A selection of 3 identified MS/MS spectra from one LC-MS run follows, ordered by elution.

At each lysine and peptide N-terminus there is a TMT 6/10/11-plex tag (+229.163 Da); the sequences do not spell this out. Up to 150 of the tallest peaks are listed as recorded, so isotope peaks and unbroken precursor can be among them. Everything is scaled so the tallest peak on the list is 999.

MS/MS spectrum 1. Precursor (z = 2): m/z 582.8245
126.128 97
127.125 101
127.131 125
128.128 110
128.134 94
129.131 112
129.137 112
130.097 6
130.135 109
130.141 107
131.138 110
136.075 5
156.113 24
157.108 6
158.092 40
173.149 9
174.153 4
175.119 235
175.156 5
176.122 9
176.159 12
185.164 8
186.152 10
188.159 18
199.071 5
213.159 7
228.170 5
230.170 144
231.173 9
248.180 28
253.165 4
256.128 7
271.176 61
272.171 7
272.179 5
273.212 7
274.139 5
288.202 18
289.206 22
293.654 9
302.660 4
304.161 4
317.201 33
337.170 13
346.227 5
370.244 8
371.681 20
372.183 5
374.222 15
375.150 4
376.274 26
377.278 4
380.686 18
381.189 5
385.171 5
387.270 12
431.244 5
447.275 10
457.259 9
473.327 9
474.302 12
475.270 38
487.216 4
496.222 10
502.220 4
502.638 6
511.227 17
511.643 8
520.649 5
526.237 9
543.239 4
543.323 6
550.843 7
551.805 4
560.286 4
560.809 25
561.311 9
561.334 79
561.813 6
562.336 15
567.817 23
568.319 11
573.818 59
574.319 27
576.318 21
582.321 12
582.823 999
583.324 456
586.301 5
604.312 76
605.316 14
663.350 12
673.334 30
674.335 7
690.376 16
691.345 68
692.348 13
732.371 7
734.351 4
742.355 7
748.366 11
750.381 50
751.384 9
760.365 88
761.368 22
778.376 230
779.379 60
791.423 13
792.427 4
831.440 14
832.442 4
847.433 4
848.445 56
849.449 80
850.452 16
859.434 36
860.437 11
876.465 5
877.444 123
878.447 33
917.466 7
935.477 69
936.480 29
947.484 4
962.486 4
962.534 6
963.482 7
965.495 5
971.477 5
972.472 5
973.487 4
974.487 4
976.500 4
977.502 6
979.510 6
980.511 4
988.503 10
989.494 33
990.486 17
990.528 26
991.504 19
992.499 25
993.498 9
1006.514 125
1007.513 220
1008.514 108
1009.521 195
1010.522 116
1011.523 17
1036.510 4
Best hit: SGTESSVLR (0.99)
From protein: Tyrosine-protein phosphatase 10D (Ptp10D, P35992)
Explained peaks: [(126.128, "reporter"), (127.125, "reporter"), (127.131, "reporter"), (128.128, "reporter"), (128.134, "reporter"), (129.131, "reporter"), (129.137, "reporter"), (130.135, "reporter"), (130.141, "reporter"), (131.138, "reporter"), (157.108, "y1-H2O"), (158.092, "y1-NH3"), (175.119, "y1"), (176.122, "y1 iso1"), (185.164, "int VL-CO"), (213.159, "int VL"), (230.170, "intact tag"), (231.173, "intact tag iso1"), (256.128, "int SSV-H2O"), (271.176, "y2-NH3"), (272.179, "y2-NH3 iso1"), (274.139, "int SSV"), (288.202, "y2"), (289.206, "a1"), (317.201, "b1"), (346.227, "a2"), (370.244, "y3-NH3"), (374.222, "b2"), (375.150, "int GTES"), (387.270, "y3"), (447.275, "a3"), (457.259, "b3-H2O"), (474.302, "y4"), (475.270, "b3"), (543.323, "y5-H2O"), (561.334, "y5"), (562.336, "y5 iso1"), (573.818, "precursor-H2O++"), (574.319, "precursor-H2O++ iso1"), (576.318, "a4"), (582.823, "precursor++"), (583.324, "precursor++ iso1"), (586.301, "b4-H2O"), (604.312, "b4"), (605.316, "b4 iso1"), (663.350, "a5"), (673.334, "b5-H2O"), (674.335, "b5-H2O iso1"), (690.376, "y6"), (691.345, "b5"), (692.348, "b5 iso1"), (750.381, "a6"), (751.384, "a6 iso1"), (760.365, "b6-H2O"), (761.368, "b6-H2O iso1"), (778.376, "b6"), (779.379, "b6 iso1"), (791.423, "y7"), (792.427, "y7 iso1"), (848.445, "y8"), (849.449, "a7"), (850.452, "a7 iso1"), (859.434, "b7-H2O"), (860.437, "b7-H2O iso1"), (877.444, "b7"), (878.447, "b7 iso1"), (962.534, "a8"), (990.528, "b8")]

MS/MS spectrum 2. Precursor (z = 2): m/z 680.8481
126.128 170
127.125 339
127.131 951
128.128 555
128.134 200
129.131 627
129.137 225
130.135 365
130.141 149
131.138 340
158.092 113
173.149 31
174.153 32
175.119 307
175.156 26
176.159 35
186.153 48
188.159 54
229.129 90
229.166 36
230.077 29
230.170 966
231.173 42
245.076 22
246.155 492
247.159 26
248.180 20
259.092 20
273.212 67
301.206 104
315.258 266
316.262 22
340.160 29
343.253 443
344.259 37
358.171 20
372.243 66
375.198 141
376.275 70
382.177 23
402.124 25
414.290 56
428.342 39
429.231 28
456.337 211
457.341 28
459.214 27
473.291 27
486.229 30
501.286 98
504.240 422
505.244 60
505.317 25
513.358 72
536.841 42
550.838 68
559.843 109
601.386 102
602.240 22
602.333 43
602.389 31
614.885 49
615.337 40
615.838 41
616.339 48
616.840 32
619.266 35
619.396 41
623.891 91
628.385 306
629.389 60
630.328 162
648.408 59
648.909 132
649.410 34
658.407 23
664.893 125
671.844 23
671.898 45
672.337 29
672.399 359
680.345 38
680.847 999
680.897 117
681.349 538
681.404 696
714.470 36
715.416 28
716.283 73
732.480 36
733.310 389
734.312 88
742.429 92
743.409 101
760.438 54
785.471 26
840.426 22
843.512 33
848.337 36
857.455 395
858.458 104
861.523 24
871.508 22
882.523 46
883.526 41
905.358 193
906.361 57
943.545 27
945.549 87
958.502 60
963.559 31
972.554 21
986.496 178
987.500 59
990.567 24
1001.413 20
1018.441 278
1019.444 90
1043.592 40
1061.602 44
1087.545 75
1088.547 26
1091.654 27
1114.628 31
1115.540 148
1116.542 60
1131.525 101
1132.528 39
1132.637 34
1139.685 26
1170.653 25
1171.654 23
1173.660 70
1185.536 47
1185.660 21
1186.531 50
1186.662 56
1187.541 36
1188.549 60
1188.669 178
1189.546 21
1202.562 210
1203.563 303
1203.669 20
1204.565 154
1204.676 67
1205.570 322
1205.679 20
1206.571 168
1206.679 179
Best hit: LLGDNDEEAR (0.99)
From protein: RE49565p (Dmel\CG5500, Q9VBA6)
Explained peaks: [(126.128, "reporter"), (127.125, "reporter"), (127.131, "reporter"), (128.128, "reporter"), (128.134, "reporter"), (129.131, "reporter"), (129.137, "reporter"), (130.135, "reporter"), (130.141, "reporter"), (131.138, "reporter"), (158.092, "y1-NH3"), (175.119, "y1"), (229.129, "y2-NH3"), (230.077, "int DN"), (230.170, "intact tag"), (231.173, "intact tag iso1"), (245.076, "int DE"), (246.155, "y2"), (247.159, "y2 iso1"), (259.092, "int EE"), (315.258, "a1"), (316.262, "a1 iso1"), (343.253, "b1"), (344.259, "b1 iso1"), (358.171, "y3-NH3"), (375.198, "y3"), (402.124, "int GDND"), (428.342, "a2"), (456.337, "b2"), (457.341, "b2 iso1"), (486.229, "y4-H2O"), (504.240, "y4"), (505.244, "y4 iso1"), (513.358, "b3"), (602.240, "y5-NH3"), (619.266, "y5"), (628.385, "b4"), (629.389, "b4 iso1"), (671.844, "precursor-H2O++"), (672.337, "precursor-NH3++"), (680.847, "precursor++"), (681.349, "precursor++ iso1"), (716.283, "y6-NH3"), (733.310, "y6"), (734.312, "y6 iso1"), (742.429, "b5"), (840.426, "b6-NH3"), (848.337, "y7"), (857.455, "b6"), (858.458, "b6 iso1"), (905.358, "y8"), (906.361, "y8 iso1"), (958.502, "a7"), (986.496, "b7"), (987.500, "b7 iso1"), (1001.413, "y9-NH3"), (1018.441, "y9"), (1019.444, "y9 iso1"), (1087.545, "a8"), (1088.547, "a8 iso1"), (1115.540, "b8"), (1116.542, "b8 iso1")]

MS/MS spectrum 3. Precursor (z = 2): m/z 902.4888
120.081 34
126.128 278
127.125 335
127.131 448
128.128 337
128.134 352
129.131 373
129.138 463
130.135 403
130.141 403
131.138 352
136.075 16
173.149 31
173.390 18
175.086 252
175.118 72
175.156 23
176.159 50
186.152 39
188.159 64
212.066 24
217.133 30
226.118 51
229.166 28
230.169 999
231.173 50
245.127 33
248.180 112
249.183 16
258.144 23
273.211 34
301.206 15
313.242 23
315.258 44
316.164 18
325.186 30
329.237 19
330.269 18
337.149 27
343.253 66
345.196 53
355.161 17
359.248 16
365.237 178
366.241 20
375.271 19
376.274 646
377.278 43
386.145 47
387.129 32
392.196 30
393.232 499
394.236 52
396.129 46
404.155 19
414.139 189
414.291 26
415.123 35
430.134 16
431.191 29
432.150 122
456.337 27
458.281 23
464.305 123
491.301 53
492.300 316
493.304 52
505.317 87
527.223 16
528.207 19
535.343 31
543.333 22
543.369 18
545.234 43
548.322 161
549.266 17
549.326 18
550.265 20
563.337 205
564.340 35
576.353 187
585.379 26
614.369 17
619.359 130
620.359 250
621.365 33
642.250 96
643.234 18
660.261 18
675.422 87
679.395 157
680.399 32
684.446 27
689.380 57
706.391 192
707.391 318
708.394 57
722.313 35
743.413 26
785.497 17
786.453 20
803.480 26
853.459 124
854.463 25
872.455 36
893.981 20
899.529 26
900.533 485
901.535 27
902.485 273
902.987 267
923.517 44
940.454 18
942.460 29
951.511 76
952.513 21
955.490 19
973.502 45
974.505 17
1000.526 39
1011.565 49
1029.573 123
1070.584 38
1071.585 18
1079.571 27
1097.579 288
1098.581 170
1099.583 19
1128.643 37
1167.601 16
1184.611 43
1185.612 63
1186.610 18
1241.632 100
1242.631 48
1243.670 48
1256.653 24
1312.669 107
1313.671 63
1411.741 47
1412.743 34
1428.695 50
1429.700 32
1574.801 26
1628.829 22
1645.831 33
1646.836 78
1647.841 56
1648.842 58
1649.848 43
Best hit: YVAGSPFFSAGDK (0.99)
From protein: Probable cytochrome P450 309a1 (Cyp309a1, Q9VQD2)
Explained peaks: [(120.081, "imm. F"), (126.128, "reporter"), (127.125, "reporter"), (127.131, "reporter"), (128.128, "reporter"), (128.134, "reporter"), (129.131, "reporter"), (129.138, "reporter"), (130.135, "reporter"), (130.141, "reporter"), (131.138, "reporter"), (136.075, "imm. Y"), (217.133, "int PF-CO"), (230.169, "intact tag"), (231.173, "intact tag iso1"), (245.127, "int PF"), (359.248, "y1-NH3"), (365.237, "a1"), (366.241, "a1 iso1"), (376.274, "y1"), (377.278, "y1 iso1"), (392.196, "int PFF"), (393.232, "b1"), (394.236, "b1 iso1"), (464.305, "a2"), (491.301, "y2"), (492.300, "b2"), (493.304, "b2 iso1"), (535.343, "a3"), (548.322, "y3"), (549.326, "y3 iso1"), (550.265, "int PFFSA"), (563.337, "b3"), (564.340, "b3 iso1"), (619.359, "y4"), (620.359, "b4"), (621.365, "b4 iso1"), (679.395, "a5"), (680.399, "a5 iso1"), (689.380, "b5-H2O"), (706.391, "y5"), (707.391, "b5"), (708.394, "b5 iso1"), (853.459, "y6"), (854.463, "y6 iso1"), (902.485, "precursor++"), (902.987, "precursor++ iso1"), (923.517, "a7"), (951.511, "b7"), (952.513, "b7 iso1"), (1000.526, "y7"), (1079.571, "y8-H2O"), (1097.579, "y8"), (1098.581, "y8 iso1"), (1099.583, "y8 iso2"), (1167.601, "b9-H2O"), (1184.611, "y9"), (1185.612, "b9"), (1186.610, "b9 iso1"), (1241.632, "y10"), (1242.631, "y10 iso1"), (1256.653, "b10"), (1312.669, "y11"), (1313.671, "y11 iso1"), (1411.741, "y12"), (1412.743, "y12 iso1"), (1428.695, "b12"), (1429.700, "b12 iso1")]

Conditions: The sample analysed here came from Drosophila melanogaster. The study asks how the skeletal muscle proteome of Drosophila changes with age, as part of work on the ubiquitin-conjugating enzyme UBE2D/eff in proteostasis. Thoraces from young (1-week) and old (8-week) male w1118 flies (5 biological replicates each) were TMT-labelled, pooled and fractionated, so every run holds all samples. Recorded for this sample: run type: fraction series; strain: w1118; material: thorax (skeletal muscle), male; mixed conditions: age 1 week and 8 weeks; fraction: 5. Enzyme used for proteolysis: trypsin. The mass spectrometer used was Orbitrap Fusion, with HCD as the fragmentation method.